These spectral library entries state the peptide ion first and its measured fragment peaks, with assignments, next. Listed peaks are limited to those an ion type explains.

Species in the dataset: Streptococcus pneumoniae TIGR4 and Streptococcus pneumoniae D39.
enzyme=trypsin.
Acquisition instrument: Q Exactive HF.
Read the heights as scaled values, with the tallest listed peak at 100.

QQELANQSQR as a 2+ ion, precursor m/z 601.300
(84.045 21) "E-H2O immonium"
(86.097 22) "L/I immonium"
(101.071 18) "a1"
(102.055 13) "E immonium"
(175.119 44) "y1"
(239.113 49) "b2-H2O"
(240.099 85) "b2-NH3"
(257.121 8) "b2"
(286.156 11) "y2-NH3"
(303.182 13) "y2"
(368.158 20) "b3-H2O"
(369.141 76) "b3-NH3"
(390.207 25) "y3"
(481.234 9) "b4-H2O"
(482.232 12) "b4-NH3"
(501.248 8) "y4-NH3"
(518.271 19) "y4"
(592.298 65) "precursor-H2O++"
(615.289 15) "y5-NH3"
(632.305 71) "y5"
(686.326 13) "y6-NH3"
(703.351 100) "y6"
(816.436 53) "y7"
(945.483 41) "y8"
Probability correct: 99%

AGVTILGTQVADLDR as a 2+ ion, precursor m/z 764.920
(173.129 100) "int VT-CO"
(175.118 48) "y1"
(201.123 37) "int VT"
(258.144 14) "int GVT"
(311.172 53) "b4-H2O"
(329.179 21) "b4"
(403.233 31) "y3"
(589.292 15) "y5"
(816.427 14) "y7"
(974.498 79) "y9"
(1087.580 78) "y10"
(1200.664 14) "y11"
Probability correct: 99%

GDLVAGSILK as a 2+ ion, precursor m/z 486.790
(72.081 11) "V immonium"
(86.097 100) "L/I immonium"
(129.102 8) "y1-H2O"
(147.113 7) "y1"
(260.196 22) "y2"
(286.139 20) "b3"
(329.184 11) "int AGSI"
(517.331 10) "y5"
(588.370 28) "y6"
Probability correct: 99%